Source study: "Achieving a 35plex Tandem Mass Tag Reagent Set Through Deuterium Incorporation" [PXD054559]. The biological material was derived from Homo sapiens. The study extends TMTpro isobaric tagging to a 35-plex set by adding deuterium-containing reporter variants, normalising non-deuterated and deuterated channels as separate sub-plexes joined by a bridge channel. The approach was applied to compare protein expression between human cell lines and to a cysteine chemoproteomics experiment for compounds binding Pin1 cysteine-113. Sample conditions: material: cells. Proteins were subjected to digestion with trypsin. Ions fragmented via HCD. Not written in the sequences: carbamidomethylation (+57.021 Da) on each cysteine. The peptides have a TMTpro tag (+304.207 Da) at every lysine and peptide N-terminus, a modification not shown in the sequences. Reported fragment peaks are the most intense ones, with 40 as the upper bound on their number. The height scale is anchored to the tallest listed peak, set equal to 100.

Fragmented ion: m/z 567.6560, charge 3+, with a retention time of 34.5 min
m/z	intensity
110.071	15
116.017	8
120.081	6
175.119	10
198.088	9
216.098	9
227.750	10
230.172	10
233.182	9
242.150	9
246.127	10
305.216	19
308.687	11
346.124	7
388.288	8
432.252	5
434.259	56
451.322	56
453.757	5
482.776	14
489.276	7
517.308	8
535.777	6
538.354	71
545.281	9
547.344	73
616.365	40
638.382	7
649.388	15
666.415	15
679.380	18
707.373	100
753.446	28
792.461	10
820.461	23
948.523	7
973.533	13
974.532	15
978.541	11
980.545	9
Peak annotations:
m/z 451.32: y1
m/z 538.35: y2
m/z 666.42: y3
m/z 753.45: y4
m/z 434.26: b1
m/z 547.34: b2
m/z 707.37: b3
m/z 820.46: b4
m/z 948.52: b5
m/z 649.39: y3-17
m/z 432.25: y5-18^2+
m/z 679.38: a3
m/z 792.46: a4
m/z 198.09: internal QS-18
m/z 216.10: internal QS
m/z 242.15: internal LQ
m/z 305.22: intact tag
Call: EICLQSQSK (0.99)
Share of listed intensity explained: 68% | Bond coverage: 8 of 8 | Protein: Anillin (ANLN, Q9NQW6) | Protein positions: 351-359 | Residues the ladder does not order: none